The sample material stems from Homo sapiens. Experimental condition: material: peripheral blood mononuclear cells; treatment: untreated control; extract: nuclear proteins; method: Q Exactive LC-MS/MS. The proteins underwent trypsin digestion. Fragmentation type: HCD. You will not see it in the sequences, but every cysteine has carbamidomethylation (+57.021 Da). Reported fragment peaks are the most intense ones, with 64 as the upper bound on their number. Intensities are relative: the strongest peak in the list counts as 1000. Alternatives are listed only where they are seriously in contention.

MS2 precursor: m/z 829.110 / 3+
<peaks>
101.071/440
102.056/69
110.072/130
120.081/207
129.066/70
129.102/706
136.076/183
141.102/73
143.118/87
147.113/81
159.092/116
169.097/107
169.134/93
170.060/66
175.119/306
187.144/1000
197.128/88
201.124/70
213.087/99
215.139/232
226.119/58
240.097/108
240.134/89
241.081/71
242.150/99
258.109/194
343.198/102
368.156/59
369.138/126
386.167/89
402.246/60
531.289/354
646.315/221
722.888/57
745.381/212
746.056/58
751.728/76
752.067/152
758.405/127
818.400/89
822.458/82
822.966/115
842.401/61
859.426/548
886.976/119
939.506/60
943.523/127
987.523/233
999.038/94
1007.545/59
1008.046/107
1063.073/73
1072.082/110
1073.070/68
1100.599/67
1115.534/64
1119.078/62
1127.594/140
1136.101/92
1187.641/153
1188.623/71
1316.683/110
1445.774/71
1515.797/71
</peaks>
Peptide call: TLQEQLEKAKESLKNVDENIR
Confidence in the match: 0.99
Other contenders: nothing close
Modified residues: none
Bonds covered: 18 of 20
Protein match: Pinin (PNN, Q9H307)
Peak annotations: 187.144 -> a2 | 859.426 -> y7 | 101.071 -> imm Q | 531.289 -> y4 | 175.119 -> y1 | 987.523 -> y8 | 215.139 -> b2 | 646.315 -> y5 | 745.381 -> y6 | 258.109 -> int QE | 1187.641 -> y10 | 1127.594 -> y19-NH3 2+ | 758.405 -> y13 2+ | 943.523 -> y16 2+ | 886.976 -> y15 2+ | 822.966 -> y14 2+ M+1 | 1072.082 -> y18 2+ | 1316.683 -> y11 | 240.097 -> int QE-H2O | 1008.046 -> y17 2+ M+1 | 343.198 -> b3 | 242.150 -> int LQ | 999.038 -> y17-NH3 2+ | 1136.101 -> y19 2+ | 386.167 -> int QEQ | 197.128 -> b2-H2O | 822.458 -> y14 2+ | 1063.073 -> y18-H2O 2+ | 1515.797 -> y13 | 201.124 -> int SL | 102.056 -> imm E | 1100.599 -> y9 | 842.401 -> y7-NH3 | 402.246 -> y3 | 368.156 -> int QEQ-H2O | 1007.545 -> y17 2+ | 722.888 -> y12 2+